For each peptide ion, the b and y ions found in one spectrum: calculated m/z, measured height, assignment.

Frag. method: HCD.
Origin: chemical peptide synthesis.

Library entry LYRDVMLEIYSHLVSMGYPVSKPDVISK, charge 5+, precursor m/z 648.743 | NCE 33
• '147.113','0.204' "y1"
• '234.145','0.294' "y2"
• '274.645','0.064' "b4 2+"
• '277.155','0.044' "b2"
• '324.179','0.046' "b5 2+"
• '347.229','0.072' "y3"
• '357.213','0.136' "y10 3+"
• '389.699','0.067' "b6 2+"
• '433.256','0.056' "b3"
• '437.256','0.100' "y8 2+"
• '446.241','0.024' "b7 2+"
• '446.297','0.098' "y4"
• '474.255','0.018' "y13 3+"
• '486.790','0.042' "y9 2+"
• '503.266','0.016' "y14 3+"
• '510.763','0.039' "b8 2+"
• '535.316','1.000' "y10 2+"
• '548.283','0.218' "b4"
• '561.324','0.014' "y5"
• '607.319','0.059' "b15 3+"
• '616.848','0.106' "y11 2+"
• '619.669','0.101' "y17 3+"
• '645.359','0.115' "y12 2+"
• '647.351','0.512' "b5"
• '648.680','0.159' "y18 3+"
• '658.377','0.377' "y6"
• '703.035','0.202' "y19 3+"
• '710.879','0.051' "y13 2+"
• '740.729','0.160' "y20 3+"
• '754.395','0.160' "y14 2+"
• '760.882','0.058' "b12 2+"
• '778.392','0.894' "b6"
• '783.743','0.164' "y21 3+"
• '786.472','0.081' "y7"
• '803.929','0.129' "y15 2+"
• '817.424','0.090' "b13 2+"
• '821.438','0.101' "y22 3+"
• '860.471','0.105' "y16 2+"
• '873.504','0.314' "y8"
• '891.476','0.215' "b7"
• '929.001','0.051' "y17 2+"
• '972.572','0.126' "y9"
• '1004.505','0.072' "b17 2+"
• '1020.518','0.190' "b8"
• '1054.048','0.029' "y19 2+"
• '1069.625','0.329' "y10"
• '1383.698','0.021' "b11"

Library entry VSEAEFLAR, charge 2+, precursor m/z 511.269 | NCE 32
• '175.119','0.142' "y1"
• '187.108','0.324' "b2"
• '246.156','0.180' "y2"
• '253.658','0.006' "y4 2+"
• '316.150','0.054' "b3"
• '353.698','0.008' "y6 2+"
• '359.240','0.172' "y3"
• '387.187','0.033' "b4"
• '461.735','0.013' "y8 2+"
• '506.309','0.450' "y4"
• '516.230','0.008' "b5"
• '635.351','0.460' "y5"
• '706.388','0.857' "y6"
• '835.431','0.762' "y7"
• '922.463','1.000' "y8"

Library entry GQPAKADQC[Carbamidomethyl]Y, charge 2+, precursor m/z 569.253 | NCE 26
• '182.081','0.112' "y1"
• '186.087','0.417' "b2"
• '342.112','0.075' "y2"
• '476.713','1.000' "y8 2+"
• '478.716','0.030' "b9 2+"
• '784.329','0.037' "y6"
• '796.395','0.043' "b8"
• '855.367','0.029' "y7"
• '952.419','0.988' "y8"
• '956.425','0.023' "b9"

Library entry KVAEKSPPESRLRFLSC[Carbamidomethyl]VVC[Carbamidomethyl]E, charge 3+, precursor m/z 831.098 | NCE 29
• '148.060','0.159' "y1"
• '228.171','0.165' "b2"
• '299.208','0.065' "b3"
• '308.091','0.378' "y2"
• '428.250','0.085' "b4"
• '556.345','0.075' "b5"
• '643.377','0.076' "b6"
• '763.384','0.319' "y12 2+"
• '876.432','0.059' "y14 2+"
• '924.958','0.539' "y15 2+"
• '966.525','0.064' "b9"
• '968.474','0.453' "y16 2+"
• '1032.522','0.486' "y17 2+"
• '1043.067','0.051' "b18 2+"
• '1092.602','0.177' "b19 2+"
• '1097.043','0.261' "y18 2+"
• '1132.562','1.000' "y19 2+"
• '1182.096','0.417' "y20 2+"

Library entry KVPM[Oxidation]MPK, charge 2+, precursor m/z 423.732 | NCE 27
• '147.113','0.013' "y1"
• '228.171','0.097' "b2"
• '244.166','0.051' "y2"
• '310.151','0.096' "y5 2+"
• '359.685','0.006' "y6 2+"
• '375.206','0.040' "y3"
• '472.259','0.003' "b4"
• '522.241','0.011' "y4"
• '603.299','0.014' "b5"
• '619.294','1.000' "y5"
• '700.352','0.009' "b6"
• '718.363','0.101' "y6"

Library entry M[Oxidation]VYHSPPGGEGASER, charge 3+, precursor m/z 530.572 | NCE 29
• '175.119','0.065' "y1"
• '196.100','0.007' "y3 2+"
• '231.619','0.021' "y4 2+"
• '247.111','0.069' "b2"
• '260.130','0.022' "y5 2+"
• '304.162','0.048' "y2"
• '317.636','0.050' "b5 2+"
• '324.651','0.011' "y6 2+"
• '353.162','0.042' "y7 2+"
• '366.163','0.165' "b6 2+"
• '391.194','0.274' "y3"
• '410.174','0.041' "b3"
• '414.689','0.033' "b7 2+"
• '430.199','0.266' "y9 2+"
• '443.200','0.083' "b8 2+"
• '462.231','0.168' "y4"
• '471.711','0.103' "b9 2+"
• '478.725','0.626' "y10 2+"
• '519.252','1.000' "y5"
• '522.241','0.080' "y11 2+"
• '536.232','0.073' "b10 2+"
• '547.233','0.073' "b4"
• '564.743','0.061' "b11 2+"
• '590.771','0.022' "y12 2+"
• '634.265','0.329' "b5"
• '648.295','0.175' "y6"
• '672.302','0.086' "y13 2+"
• '705.316','0.252' "y7"
• '721.837','0.029' "y14 2+"
• '731.318','0.079' "b6"
• '762.338','0.627' "y8"
• '859.390','0.517' "y9"
• '885.392','0.100' "b8"
• '942.414','0.145' "b9"
• '956.443','0.086' "y10"
• '1043.475','0.055' "y11"
• '1071.456','0.030' "b10"
• '1128.478','0.007' "b11"

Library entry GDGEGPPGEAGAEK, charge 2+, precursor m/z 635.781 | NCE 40
• '147.113','0.197' "y1"
• '173.056','0.250' "b2"
• '230.077','0.297' "b3"
• '276.155','0.071' "y2"
• '347.193','0.061' "y3"
• '359.120','0.065' "b4"
• '379.688','0.162' "y8 2+"
• '404.214','0.223' "y4"
• '428.214','0.475' "y9 2+"
• '475.251','0.291' "y5"
• '604.294','0.068' "y6"
• '661.315','0.273' "y7"
• '758.368','1.000' "y8"
• '855.421','0.639' "y9"
• '912.442','0.567' "y10"

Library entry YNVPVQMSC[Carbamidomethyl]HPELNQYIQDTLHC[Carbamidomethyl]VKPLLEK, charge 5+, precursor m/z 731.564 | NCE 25
• '147.113','0.018' "y1"
• '276.155','0.019' "y2"
• '278.114','1.000' "b2"
• '377.182','0.267' "b3"
• '474.235','0.012' "b4"
• '527.620','0.037' "y13 3+"
• '562.318','0.027' "y9 2+"
• '565.315','0.032' "y14 3+"
• '573.303','0.012' "b5"
• '599.376','0.030' "y5"
• '618.860','0.010' "y10 2+"
• '619.669','0.023' "y15 3+"
• '669.384','0.035' "y11 2+"
• '700.370','0.020' "y17 3+"
• '701.362','0.012' "b6"
• '726.898','0.151' "y12 2+"
• '727.471','0.010' "y6"
• '778.355','0.017' "b13 2+"
• '790.927','0.359' "y13 2+"
• '813.430','0.065' "y20 3+"
• '826.540','0.010' "y7"
• '835.377','0.037' "b14 2+"
• '847.469','0.232' "y14 2+"
• '859.116','0.016' "y21 3+"
• '899.406','0.136' "b15 2+"
• '912.460','0.013' "y22 3+"
• '929.001','0.094' "y15 2+"
• '941.470','0.045' "y23 3+"
• '980.938','0.053' "b16 2+"
• '985.150','0.062' "y24 3+"
• '986.570','0.012' "y8"
• '993.030','0.012' "y16 2+"
• '1027.837','0.134' "y25 3+"
• '1037.480','0.007' "b17 2+"
• '1050.051','0.019' "y17 2+"
• '1060.859','0.031' "y26 3+"
• '1093.210','0.027' "y27 3+"
• '1106.593','0.011' "y18 2+"
• '1123.629','0.014' "y9"
• '1219.641','0.015' "y20 2+"